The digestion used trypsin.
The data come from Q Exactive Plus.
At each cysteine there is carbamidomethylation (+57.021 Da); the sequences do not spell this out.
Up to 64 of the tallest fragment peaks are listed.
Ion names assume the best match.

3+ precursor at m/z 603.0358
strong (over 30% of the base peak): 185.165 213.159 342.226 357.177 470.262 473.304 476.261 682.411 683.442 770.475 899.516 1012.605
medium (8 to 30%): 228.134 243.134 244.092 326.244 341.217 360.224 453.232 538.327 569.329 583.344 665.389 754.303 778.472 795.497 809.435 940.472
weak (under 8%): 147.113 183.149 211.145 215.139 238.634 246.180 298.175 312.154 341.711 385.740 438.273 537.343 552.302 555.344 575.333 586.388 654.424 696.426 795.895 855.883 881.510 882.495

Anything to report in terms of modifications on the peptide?
No, none.

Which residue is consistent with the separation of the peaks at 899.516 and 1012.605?
The separation is 113.089, consistent with leucine or isoleucine (L/I) at residue mass 113.084.

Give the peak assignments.
147.113 -> y1; 183.149 -> internal-PI-CO; 185.165 -> a2; 211.145 -> internal-PI; 213.159 -> b2; 215.139 -> internal-EI-CO; 228.134 -> internal-LN; 243.134 -> internal-EI; 244.092 -> internal-NE; 246.180 -> y2; 298.175 -> internal-SPI; 326.244 -> b3; 341.217 -> internal-LLN; 342.226 -> y6²⁺; 357.177 -> internal-LNE; 360.224 -> y3; 385.740 -> y7²⁺; 438.273 -> internal-PILN; 470.262 -> internal-LLNE; 473.304 -> y4; 586.388 -> y5; 665.389 -> b6-NH3; 682.411 -> b6; 683.442 -> y6; 770.475 -> y7; 778.472 -> b7-NH3; 795.497 -> b7; 881.510 -> y8-H2O; 882.495 -> y8-NH3; 899.516 -> y8; 1012.605 -> y9

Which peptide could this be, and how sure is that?
* IVLLNEILESPILNVK (prob. 0.99)

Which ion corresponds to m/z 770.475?
The ion at m/z 770.475 is y7, corresponding to the last 7 residues (SPILNVK), charge 1+.

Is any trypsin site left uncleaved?
Count: 0.